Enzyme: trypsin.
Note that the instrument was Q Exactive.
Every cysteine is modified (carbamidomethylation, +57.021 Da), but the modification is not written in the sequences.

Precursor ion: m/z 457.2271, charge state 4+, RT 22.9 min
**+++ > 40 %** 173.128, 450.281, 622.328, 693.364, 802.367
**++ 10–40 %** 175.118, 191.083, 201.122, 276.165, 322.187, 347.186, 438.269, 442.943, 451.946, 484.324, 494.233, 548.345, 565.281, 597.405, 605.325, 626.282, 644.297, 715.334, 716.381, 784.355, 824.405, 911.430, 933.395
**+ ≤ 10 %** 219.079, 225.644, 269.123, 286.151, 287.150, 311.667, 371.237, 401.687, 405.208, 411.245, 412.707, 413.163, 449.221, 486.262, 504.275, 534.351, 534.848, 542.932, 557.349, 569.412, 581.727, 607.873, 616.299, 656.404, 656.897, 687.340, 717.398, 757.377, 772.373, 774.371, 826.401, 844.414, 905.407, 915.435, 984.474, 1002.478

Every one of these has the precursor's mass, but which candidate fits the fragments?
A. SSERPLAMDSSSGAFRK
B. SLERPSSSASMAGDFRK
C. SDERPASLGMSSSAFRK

B, which is SLERPSSSASMAGDFRK.

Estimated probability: 99%
Peak annotations: a2 = 173.128, internal SM-CO = 191.083, b2 = 201.122, internal SM = 219.079, y3++ = 225.644, internal ER = 286.151, y5++ = 311.667, y6++ = 347.186, y7++ = 412.707, b9-H2O++ = 449.221, y3 = 450.281, b4 = 486.262, y5 = 622.328, y6 = 693.364, b7 = 757.377, y7 = 824.405, b8-H2O = 826.401, b8 = 844.414, y8 = 911.430, b10-H2O = 984.474, b10 = 1002.478